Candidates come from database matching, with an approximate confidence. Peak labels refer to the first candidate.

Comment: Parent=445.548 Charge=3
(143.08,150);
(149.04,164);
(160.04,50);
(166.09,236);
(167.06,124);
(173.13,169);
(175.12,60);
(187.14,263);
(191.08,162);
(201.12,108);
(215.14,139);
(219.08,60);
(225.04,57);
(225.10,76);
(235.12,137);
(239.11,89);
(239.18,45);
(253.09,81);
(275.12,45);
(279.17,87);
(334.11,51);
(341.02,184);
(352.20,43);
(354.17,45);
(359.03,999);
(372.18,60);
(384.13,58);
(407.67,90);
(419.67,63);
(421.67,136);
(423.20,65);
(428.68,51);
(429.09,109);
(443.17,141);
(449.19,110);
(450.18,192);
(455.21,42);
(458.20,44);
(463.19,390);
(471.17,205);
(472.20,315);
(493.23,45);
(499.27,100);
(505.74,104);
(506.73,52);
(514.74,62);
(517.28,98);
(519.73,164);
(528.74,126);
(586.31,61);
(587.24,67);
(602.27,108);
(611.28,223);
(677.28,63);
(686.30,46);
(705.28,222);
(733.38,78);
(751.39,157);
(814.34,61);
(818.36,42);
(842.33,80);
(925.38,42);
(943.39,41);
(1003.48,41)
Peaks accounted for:
166.09 → y1
173.13 → a2
201.12 → b2
279.17 → y2
334.11 → internal SMD
352.20 → internal HTL
372.18 → internal HPH
384.13 → internal MDH
471.17 → internal SMDH
493.23 → y8-H2O++
499.27 → y4-H2O
517.28 → y4
519.73 → b9-H2O++
528.74 → b9++
586.31 → internal PHHTL
602.27 → y10-H2O++
611.28 → y10++
733.38 → y6-H2O
751.39 → y6
818.36 → b7
1003.48 → y8
Likeliest peptide: ISMDHPHHTLF
Chance of being right: 99%
Modified residues: none
Formula: C60H87N17O16S
Share of listed intensity explained: 29%
Bonds covered: 7 of 10
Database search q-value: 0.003
Species: Homo sapiens
Precursor neutral mass: 1333.622 Da
Peptide ends: one end was not made by the enzyme
Stretches of unproven order: D4-H5, P6-H7, H8-T9

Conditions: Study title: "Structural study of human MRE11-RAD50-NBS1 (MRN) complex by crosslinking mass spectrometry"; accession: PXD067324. The sample material stems from Homo sapiens. Recorded for this sample: material: purified recombinant MRN complex with ATM and DNA; strain: Expi293F (expression host); treatment: BS3 crosslinking with 80 bp dsDNA, ATP and ATM; extract: in-gel trypsin digest. The protein sample was treated with trypsin for digestion. Instrument | Orbitrap Exploris 480. Fragments with a clear isotope pattern were recalculated as singly charged ions.